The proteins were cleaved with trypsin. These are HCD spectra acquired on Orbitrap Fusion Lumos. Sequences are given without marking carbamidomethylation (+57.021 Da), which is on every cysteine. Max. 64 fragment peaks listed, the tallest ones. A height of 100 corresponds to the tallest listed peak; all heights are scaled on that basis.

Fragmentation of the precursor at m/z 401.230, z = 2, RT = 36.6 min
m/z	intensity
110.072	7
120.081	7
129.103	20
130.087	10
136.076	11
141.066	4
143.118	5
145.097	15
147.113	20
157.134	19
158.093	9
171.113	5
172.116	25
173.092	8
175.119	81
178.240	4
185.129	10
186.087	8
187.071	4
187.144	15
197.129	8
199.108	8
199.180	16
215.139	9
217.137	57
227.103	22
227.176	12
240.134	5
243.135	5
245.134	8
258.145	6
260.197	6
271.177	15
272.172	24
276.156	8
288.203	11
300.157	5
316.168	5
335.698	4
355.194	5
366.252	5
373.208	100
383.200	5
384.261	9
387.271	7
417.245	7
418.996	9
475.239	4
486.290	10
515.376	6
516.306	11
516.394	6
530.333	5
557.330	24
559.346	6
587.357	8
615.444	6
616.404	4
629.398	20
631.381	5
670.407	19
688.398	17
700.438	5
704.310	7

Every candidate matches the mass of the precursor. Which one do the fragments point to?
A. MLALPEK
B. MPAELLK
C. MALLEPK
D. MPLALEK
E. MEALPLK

A, MLALPEK. Matched b and y ions stand at 8 for A, 3 for B, 5 for C, 3 for D and 3 for E.

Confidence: 99%
Fragment ions: y(3) at 373.208, a(2) at 217.137, y(5) at 557.330, y(1) at 147.113, y(1)-H2O at 129.103, y(6) at 670.407, y(1)-NH3 at 130.087, y(4) at 486.290, b(2) at 245.134, y(2) at 276.156, y(2)-H2O at 258.145, y(3)-H2O at 355.194, b(3) at 316.168